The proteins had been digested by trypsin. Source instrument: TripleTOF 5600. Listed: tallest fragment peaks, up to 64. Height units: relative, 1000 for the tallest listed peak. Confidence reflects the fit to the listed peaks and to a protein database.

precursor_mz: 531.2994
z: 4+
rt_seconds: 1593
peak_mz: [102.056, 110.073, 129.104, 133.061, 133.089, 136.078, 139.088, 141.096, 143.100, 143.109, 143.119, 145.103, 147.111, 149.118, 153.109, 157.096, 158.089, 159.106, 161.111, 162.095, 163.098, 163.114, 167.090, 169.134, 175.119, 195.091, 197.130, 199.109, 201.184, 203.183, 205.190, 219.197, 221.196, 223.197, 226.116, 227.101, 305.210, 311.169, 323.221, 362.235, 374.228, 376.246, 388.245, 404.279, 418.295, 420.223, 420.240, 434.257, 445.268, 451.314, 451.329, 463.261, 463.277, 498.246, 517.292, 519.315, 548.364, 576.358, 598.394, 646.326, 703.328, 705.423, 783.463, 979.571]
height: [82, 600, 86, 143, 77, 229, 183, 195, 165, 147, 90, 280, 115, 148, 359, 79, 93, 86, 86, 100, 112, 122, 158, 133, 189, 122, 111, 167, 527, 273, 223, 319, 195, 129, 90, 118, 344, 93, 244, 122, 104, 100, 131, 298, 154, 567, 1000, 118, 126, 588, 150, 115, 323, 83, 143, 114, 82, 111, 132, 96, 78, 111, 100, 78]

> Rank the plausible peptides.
{"[iTRAQ8plex]-DPEGFVGHPVNAFK[iTRAQ8plex]": 0.90}

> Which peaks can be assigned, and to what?
y1 +K[iTRAQ8plex] at 451.314, y2 +F at 598.394, y4 +NA at 783.463, y6 +PV at 979.571, b1 +[iTRAQ8plex]-D at 420.240, b2 +P at 517.292, b3 +E at 646.326, PVN internal at 311.169, Imm-H at 110.073, tag ion at 305.210

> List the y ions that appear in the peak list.
y1, y2, y4 and y6.

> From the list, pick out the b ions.
b1, b2 and b3.

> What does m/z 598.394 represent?
You are looking at y2 at m/z 598.394, which corresponds to the last 2 residues (FK), charge 1+.

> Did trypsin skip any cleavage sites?
Missed sites: 0.